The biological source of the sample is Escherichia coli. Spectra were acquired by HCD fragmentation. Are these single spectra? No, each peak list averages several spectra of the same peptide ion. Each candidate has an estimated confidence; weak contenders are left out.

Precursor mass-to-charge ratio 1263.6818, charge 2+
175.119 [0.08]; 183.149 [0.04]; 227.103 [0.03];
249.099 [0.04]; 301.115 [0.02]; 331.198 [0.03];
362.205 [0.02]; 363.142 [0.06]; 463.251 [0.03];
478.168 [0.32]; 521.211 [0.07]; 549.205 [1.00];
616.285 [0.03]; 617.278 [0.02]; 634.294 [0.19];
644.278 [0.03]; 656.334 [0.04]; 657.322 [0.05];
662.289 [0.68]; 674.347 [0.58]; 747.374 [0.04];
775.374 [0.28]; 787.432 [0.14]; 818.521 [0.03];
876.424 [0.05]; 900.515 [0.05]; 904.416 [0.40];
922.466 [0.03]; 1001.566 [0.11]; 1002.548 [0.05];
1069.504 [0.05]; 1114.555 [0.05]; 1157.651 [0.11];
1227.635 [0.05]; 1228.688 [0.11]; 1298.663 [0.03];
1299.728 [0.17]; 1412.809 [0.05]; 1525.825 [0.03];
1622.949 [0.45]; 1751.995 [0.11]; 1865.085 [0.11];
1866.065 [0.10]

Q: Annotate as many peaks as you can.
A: 362.205: y4 | 463.251: y5 | 674.347: y7 | 787.432: y8 | 900.515: y9 | 1001.566: y10 | 1157.651: y12 | 1228.688: y13 | 1299.728: y14 | 1412.809: y15 | 1622.949: y17 | 1751.995: y18 | 1865.085: y19 | 249.099: b2 | 363.142: b3 | 478.168: b4 | 549.205: b5 | 662.289: b6 | 775.374: b7 | 904.416: b8 | 1114.555: b10 | 1227.635: b11 | 1298.663: b12 | 656.334: y7-H2O | 657.322: y7-NH3 | 644.278: b6-H2O | 521.211: a5 | 634.294: a6 | 747.374: a7 | 876.424: a8 | 227.103: internal-EP | 301.115: internal-NDA | 1866.065: y19 isotope

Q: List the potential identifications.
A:
1. Q[-17.0265]HNDAILEPLIAAGVTLLPNTSGAK (confident, 99%)

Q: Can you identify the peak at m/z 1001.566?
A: The peak at m/z 1001.566 is the ion y10, which here means the last 10 residues (TLLPNTSGAK), charge 1+.

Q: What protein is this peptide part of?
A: Thiazole synthase (thiG, P30139), residues 49 to 73.

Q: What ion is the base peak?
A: Assignment for m/z 549.205: b5, i.e. the first 5 residues (QHNDA), charge 1+.